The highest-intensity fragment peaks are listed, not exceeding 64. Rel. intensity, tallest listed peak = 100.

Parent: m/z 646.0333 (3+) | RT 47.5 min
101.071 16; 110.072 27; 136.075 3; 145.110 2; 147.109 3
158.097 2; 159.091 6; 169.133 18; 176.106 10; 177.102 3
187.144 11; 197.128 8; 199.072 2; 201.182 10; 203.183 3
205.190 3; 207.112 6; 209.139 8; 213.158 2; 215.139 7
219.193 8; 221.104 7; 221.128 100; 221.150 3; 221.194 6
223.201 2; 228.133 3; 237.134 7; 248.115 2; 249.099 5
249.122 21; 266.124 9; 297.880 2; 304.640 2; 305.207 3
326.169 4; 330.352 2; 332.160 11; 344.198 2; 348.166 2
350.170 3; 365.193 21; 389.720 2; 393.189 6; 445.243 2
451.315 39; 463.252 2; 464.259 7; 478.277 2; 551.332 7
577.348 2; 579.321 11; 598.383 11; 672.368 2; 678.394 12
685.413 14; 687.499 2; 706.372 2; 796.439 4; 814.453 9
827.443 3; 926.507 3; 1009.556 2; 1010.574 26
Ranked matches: {"TFTLVQHVPVESFK[iTRAQ8plex]": "confident"}
Precursor mass error: +0.4 ppm; Matched intensity: 74%; Precursor neutral mass: 1935.078 Da; Order not fixed by the main ion series: T1-F2, V5-H7, P9-V10
Fragment ions:
Q immonium	101.071
H immonium	110.072
int(VP-CO)	169.133
int(TL-CO)	187.144
int(VP)	197.128
int(HV-CO)	209.139
int(LV)	213.158
int(TL)	215.139
a2+	221.128
int(VQ)	228.133
int(HV)	237.134
b2+	249.122
int(QH)	266.124
int(PVE)	326.169
b3-H2O+	332.160
b3+	350.170
int(VQH)	365.193
b4-H2O+	445.243
y1+	451.315
b4+	463.252
int(VQHV)	464.259
int(LVQH)	478.277
y2+	598.383
b6-H2O+	672.368
y3+	685.413
y4-H2O+	796.439
y4+	814.453
b7+	827.443
b8+	926.507
y6+	1010.574

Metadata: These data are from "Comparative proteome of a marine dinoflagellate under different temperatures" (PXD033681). Organism of origin: Prorocentrum donghaiense. Peptides were generated by digestion with trypsin. Spectra were recorded on Q Exactive using HCD fragmentation.